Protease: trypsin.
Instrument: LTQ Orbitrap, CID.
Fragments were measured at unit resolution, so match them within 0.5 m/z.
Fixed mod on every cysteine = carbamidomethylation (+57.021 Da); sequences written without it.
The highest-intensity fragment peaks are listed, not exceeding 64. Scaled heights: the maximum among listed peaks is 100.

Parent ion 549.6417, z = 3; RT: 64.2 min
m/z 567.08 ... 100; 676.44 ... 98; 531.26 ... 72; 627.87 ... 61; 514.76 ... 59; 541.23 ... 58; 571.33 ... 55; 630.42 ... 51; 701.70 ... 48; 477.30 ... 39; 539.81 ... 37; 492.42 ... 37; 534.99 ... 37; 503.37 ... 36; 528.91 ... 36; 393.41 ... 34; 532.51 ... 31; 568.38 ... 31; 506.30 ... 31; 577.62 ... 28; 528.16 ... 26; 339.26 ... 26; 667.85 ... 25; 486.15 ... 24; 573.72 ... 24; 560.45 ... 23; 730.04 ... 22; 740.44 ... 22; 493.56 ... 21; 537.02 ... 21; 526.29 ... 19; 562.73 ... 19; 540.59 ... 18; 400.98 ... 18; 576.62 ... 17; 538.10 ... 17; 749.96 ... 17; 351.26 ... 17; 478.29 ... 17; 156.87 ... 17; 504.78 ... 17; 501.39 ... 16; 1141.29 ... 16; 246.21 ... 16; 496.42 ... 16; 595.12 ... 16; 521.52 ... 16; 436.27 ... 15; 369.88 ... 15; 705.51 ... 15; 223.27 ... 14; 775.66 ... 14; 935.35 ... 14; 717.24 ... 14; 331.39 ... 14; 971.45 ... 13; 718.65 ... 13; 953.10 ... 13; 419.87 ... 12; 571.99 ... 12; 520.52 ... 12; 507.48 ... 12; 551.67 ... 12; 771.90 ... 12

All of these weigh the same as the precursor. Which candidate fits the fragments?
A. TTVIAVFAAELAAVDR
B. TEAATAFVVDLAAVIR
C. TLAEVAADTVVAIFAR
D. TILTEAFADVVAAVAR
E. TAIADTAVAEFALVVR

C, peptide TLAEVAADTVVAIFAR.

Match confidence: almost certain
What each peak is: y2 246.21, y3 393.41, y9^2 or b5-H2O 496.42, y4 506.30, y4 M+1 507.48, y5-NH3 560.45, b12^2 571.33, y5 577.62, b13^2 627.87, y6 676.44, b14^2 701.70, y14^2 717.24, y7 775.66